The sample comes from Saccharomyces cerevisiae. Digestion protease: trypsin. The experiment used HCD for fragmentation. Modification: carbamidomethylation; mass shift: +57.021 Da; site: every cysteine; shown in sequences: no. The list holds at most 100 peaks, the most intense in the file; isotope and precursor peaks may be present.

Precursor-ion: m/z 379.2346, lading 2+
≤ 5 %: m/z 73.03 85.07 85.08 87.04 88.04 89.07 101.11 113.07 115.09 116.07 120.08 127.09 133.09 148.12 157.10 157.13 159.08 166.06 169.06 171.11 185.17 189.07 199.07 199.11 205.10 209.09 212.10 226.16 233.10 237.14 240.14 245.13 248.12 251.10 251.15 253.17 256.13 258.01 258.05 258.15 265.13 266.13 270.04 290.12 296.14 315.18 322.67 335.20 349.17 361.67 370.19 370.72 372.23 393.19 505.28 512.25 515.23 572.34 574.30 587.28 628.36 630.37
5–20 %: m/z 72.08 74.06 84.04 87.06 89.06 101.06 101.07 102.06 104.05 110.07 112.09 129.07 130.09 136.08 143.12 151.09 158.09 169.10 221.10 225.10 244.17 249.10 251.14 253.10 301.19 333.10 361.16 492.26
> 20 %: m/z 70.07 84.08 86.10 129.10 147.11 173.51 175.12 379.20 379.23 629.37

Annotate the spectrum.
147.11 = y1 +K, 244.17 = y2 +P, 301.19 = y3 +G, 372.23 = y4 +A, 572.34 = y6 +SI, 629.37 = y7 +G, 129.10 = y1-H2O, 130.09 = y1-NH3, 226.16 = y2-H2O, 169.10 = b2-NH3, 256.13 = b3-NH3, 101.11 = a1, 370.72 = prec-NH3++, 379.23 = prec++, 240.14 = int(GSI-H2O), 258.15 = int(GSI), 70.07 = imm P, 84.08 = imm K-NH3, 86.10 = imm L/I, 85.08 = imm K-NH3 isotope, 148.12 = y1 isotope, 630.37 = y7 isotope

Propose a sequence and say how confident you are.
#1 KGSIAGPK: 99%